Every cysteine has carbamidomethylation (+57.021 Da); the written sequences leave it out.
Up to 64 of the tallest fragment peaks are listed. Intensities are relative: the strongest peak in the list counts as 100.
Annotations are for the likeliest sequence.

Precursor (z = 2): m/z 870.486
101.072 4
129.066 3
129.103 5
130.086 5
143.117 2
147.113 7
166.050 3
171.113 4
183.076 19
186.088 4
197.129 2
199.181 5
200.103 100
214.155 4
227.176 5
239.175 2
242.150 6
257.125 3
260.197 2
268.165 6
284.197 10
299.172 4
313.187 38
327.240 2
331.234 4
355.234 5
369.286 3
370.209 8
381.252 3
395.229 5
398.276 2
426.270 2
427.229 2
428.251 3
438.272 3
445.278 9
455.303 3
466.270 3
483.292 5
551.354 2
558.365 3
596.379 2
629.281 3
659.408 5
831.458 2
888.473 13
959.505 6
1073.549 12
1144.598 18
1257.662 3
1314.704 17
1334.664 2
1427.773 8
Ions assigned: Imm-Q (101.072); internal AG (129.066); y1-H2O (129.103); y1-NH3 (130.086); internal LG-CO (143.117); y1 (147.113); internal LG (171.113); b2-NH3 (183.076); internal AN (186.088); internal IL-CO (199.181); b2 (200.103); internal QI-CO (214.155); internal IL (227.176); internal QI (242.150); internal ANA (257.125); y2 (260.197); internal ILG (284.197); internal LAN (299.172); b3 (313.187); y3 (331.234); internal QIL (355.234); internal LANA (370.209); a4 (398.276); b4 (426.270); y4-NH3 (428.251); y4 (445.278); b5-NH3 (466.270); b5 (483.292); y5 (558.365); b6 (596.379); y6 (659.408); y8 (831.458); y9 (888.473); y10 (959.505); y11 (1073.549); y12 (1144.598); y13 (1257.662); y14 (1314.704); y15 (1427.773)
Proposed peptides:
1. AQILGLANAGGDTINAIK (confidence 99%)
Modified residues: none
Molecular formula: C75H130N22O25
Calculated mass: 1738.9577 Da
Explained intensity: 90%
Cleavages seen: 15 of 17
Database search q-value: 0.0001
From protein: ABC transporter substrate-binding protein (H16_A3660, Q0K5K4)
Taxon: Cupriavidus necator
Neutral mass: 1738.957 Da

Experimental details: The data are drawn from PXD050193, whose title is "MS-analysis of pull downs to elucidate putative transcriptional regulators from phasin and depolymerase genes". Source species: Cupriavidus necator H16. Biotinylated promoter DNA on streptavidin magnetic beads pulled down proteins from French-press lysates. Eluates were separated by SDS-PAGE, then in-gel reduced, alkylated and trypsin-digested, and desalted on C18 StageTips. Analysis used a 50 cm C18 nanoLC column on a Q Exactive HF, DDA top10 HCD. Proteolysis: trypsin. Data were collected on Q Exactive HF. Fragments with a clear isotope pattern were recalculated as singly charged ions.